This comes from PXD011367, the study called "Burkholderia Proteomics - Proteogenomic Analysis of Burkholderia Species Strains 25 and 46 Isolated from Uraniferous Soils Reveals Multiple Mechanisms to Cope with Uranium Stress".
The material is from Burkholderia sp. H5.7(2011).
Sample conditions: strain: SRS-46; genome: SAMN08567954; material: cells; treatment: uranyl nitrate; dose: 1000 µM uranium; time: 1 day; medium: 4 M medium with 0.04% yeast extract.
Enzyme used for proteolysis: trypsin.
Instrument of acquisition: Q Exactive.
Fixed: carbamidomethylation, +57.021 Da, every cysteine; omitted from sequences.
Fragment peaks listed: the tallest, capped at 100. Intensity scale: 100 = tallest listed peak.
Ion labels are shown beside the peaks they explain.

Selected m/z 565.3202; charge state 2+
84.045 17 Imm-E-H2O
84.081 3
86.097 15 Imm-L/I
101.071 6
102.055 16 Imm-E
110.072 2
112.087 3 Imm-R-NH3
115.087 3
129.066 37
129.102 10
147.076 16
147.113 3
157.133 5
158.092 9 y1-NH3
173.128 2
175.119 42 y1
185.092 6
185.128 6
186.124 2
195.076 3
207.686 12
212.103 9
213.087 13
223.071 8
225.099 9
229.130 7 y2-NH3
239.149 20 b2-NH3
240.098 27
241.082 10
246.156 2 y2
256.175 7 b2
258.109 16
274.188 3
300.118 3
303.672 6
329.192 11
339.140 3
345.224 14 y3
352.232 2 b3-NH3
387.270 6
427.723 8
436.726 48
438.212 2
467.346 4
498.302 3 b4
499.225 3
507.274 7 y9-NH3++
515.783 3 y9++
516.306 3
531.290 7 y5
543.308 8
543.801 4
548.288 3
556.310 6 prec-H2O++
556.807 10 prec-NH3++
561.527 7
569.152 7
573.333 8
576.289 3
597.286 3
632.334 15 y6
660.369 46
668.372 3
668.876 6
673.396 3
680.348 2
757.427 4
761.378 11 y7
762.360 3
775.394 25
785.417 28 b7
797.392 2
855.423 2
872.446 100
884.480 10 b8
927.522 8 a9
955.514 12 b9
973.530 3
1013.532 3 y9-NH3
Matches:
1. VRLETGEVAR (confidence 99%)
Mods: none
Backbone bonds with an ion: 8 of 9
From protein: Polyribonucleotide nucleotidyltransferase (pnp, A0A103Z2Z1)
Location: 18-27
Observed mass: 1128.626 Da